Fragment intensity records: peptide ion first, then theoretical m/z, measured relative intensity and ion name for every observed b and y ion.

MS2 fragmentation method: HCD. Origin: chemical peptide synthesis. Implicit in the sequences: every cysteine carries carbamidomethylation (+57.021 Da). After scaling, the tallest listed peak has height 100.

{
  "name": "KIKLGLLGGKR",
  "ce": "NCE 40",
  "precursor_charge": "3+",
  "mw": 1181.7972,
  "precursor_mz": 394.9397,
  "mz_values": [175.119,180.621,209.132,242.186,265.674,303.214,350.727,360.235,370.281,407.269,412.292,417.257,471.316,483.365,530.341,540.387,643.425,653.471,700.446,813.531,941.625],
  "intensity_values": [54,4,6,8,5,4,1,10,2,1,9,100,4,1,35,3,3,3,20,17,1],
  "ion": ["y1","y3++","y4++","b2","y5++","y2","y7++","y3","b3","y8++","b8++","y4","y9++","b4","y5","b5","y6","b6","y7","y8","y9"]
}

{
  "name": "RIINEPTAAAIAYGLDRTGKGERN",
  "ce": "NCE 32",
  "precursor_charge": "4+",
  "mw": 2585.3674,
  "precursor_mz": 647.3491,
  "mz_values": [133.061,270.192,289.162,313.685,362.211,383.277,412.735,448.253,455.901,459.249,479.580,483.772,497.319,516.763,517.274,519.291,540.953,564.632,573.305,575.833,601.815,609.336,626.362,654.345,660.342,683.347,718.866,761.390,775.408,810.926,824.462,846.445,881.963,895.500,932.487,966.537,981.014,1037.574],
  "intensity_values": [8,2,4,3,2,3,7,9,3,13,3,25,9,2,4,12,2,3,5,3,37,3,41,5,1,72,100,2,53,44,11,33,21,12,9,9,4,24],
  "ion": ["y1","b2","y2","b5++","b6++","b3","b7++","b8++","y12+++","y8++","y13+++","b9++","b4","y9++","y14+++","b10++","y15+++","y16+++","y10++","b11++","y11++","b17+++","b5","y19+++","y6","y12++","y13++","y7","y14++","y15++","b7","y16++","y17++","b8","y18++","b9","y19++","b10"]
}

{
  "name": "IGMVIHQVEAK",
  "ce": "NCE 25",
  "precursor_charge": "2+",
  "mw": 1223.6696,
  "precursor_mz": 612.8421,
  "mz_values": [147.113,171.113,218.150,302.153,401.222,462.269,514.306,527.789,556.300,574.320,651.365,711.378,824.462,878.492,923.531,1007.534,1054.571,1078.571,1111.593],
  "intensity_values": [35,9,48,30,28,27,10,45,100,14,13,72,71,12,34,50,9,15,12],
  "ion": ["y1","b2","y2","b3","b4","y8++","b5","y9++","y10++","y5","b6","y6","y7","b8","y8","b9","y9","b10","y10"]
}

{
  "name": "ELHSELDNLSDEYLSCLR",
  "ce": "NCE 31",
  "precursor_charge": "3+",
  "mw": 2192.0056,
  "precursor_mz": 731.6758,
  "mz_values": [175.119,243.134,288.203,380.193,448.234,469.714,526.256,535.266,596.267,627.286,648.350,691.807,709.352,811.413,824.378,938.421,940.456,1051.505,1055.483,1142.515,1253.564,1382.607],
  "intensity_values": [34,10,12,15,22,10,7,100,10,6,82,9,15,56,21,52,29,19,37,43,8,11],
  "ion": ["y1","b2","y2","b3","y3","b8++","b9++","y4","b5","b11++","y5","b12++","b6","y6","b7","b8","y7","b9","y8","y9","b11","b12"]
}

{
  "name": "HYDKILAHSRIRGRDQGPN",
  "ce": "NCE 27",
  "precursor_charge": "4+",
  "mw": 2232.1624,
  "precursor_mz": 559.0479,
  "mz_values": [133.061,230.114,301.130,415.194,526.285,563.980,606.678,606.999,645.021,699.375,788.924],
  "intensity_values": [16,16,21,10,9,6,16,40,66,100,5],
  "ion": ["y1","y2","b2","y4","y14+++","y15+++","y16+++","b15+++","y17+++","y18+++","y14++"]
}